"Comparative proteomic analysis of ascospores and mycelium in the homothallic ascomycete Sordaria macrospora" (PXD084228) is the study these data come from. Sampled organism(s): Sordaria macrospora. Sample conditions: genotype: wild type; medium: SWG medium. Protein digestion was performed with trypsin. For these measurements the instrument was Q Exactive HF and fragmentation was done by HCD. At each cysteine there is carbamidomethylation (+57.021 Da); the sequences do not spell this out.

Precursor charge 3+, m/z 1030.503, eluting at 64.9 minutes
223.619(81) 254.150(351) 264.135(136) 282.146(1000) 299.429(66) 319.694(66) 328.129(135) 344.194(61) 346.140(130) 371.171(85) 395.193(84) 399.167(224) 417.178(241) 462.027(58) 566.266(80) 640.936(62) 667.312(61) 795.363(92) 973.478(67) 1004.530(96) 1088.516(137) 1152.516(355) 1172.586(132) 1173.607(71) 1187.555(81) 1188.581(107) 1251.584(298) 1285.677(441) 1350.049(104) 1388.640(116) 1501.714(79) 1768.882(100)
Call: [-17.0265]-QFSAPPSPPAEASAPAVIHVDIEQTGTGGM[+15.9949]K
Conf.: fairly high, 90%
Chemical formula: C135H209N35O46S
Intensity explained: 64%
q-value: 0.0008
Species: Sordaria macrospora
Observed mass: 3088.487 Da
Assignments:
223.619(81)(none) 254.150(351)(none) 264.135(136)(int PPS-H2O) 282.146(1000)(int PPS) 299.429(66)(none) 319.694(66)(none) 328.129(135)(b3-H2O) 344.194(61)(y4-CH4SO) 346.140(130)(b3) 371.171(85)(none) 395.193(84)(int PPAE) 399.167(224)(b4-H2O) 417.178(241)(b4) 462.027(58)(none) 566.266(80)(y6) 640.936(62)(none) 667.312(61)(y7) 795.363(92)(b8) 973.478(67)(none) 1004.530(96)(none) 1088.516(137)(y11-CH4SO) 1152.516(355)(y11) 1172.586(132)(none) 1173.607(71)(none) 1187.555(81)(none) 1188.581(107)(none) 1251.584(298)(y12) 1285.677(441)(none) 1350.049(104)(none) 1388.640(116)(y13) 1501.714(79)(y14) 1768.882(100)(y17)